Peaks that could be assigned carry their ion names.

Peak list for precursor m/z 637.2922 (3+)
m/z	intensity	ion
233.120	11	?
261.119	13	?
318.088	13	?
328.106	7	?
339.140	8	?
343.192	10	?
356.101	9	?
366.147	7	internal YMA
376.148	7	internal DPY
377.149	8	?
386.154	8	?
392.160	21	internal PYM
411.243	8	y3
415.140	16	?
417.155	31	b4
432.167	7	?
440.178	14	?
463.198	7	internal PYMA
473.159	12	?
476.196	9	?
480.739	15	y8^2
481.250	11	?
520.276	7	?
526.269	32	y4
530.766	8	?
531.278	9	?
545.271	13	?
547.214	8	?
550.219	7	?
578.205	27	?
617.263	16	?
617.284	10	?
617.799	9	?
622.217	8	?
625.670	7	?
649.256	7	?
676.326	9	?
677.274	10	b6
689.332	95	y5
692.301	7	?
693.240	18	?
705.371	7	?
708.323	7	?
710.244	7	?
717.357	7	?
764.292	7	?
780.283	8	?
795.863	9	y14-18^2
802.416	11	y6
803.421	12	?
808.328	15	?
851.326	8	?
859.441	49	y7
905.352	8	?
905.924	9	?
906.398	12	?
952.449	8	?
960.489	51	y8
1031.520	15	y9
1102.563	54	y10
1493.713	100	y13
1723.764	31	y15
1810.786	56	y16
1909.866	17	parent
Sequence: VSDDPYMAATGIYDVHR
How sure: 99%
Mods: none; Chemical formula: C83H124N22O28S; Precursor mass error: -6.7 ppm; Intensity explained: 59%; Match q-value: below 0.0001; Residues whose order the peaks leave open: P5-Y6, V15-R17

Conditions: Protease for the digest: trypsin.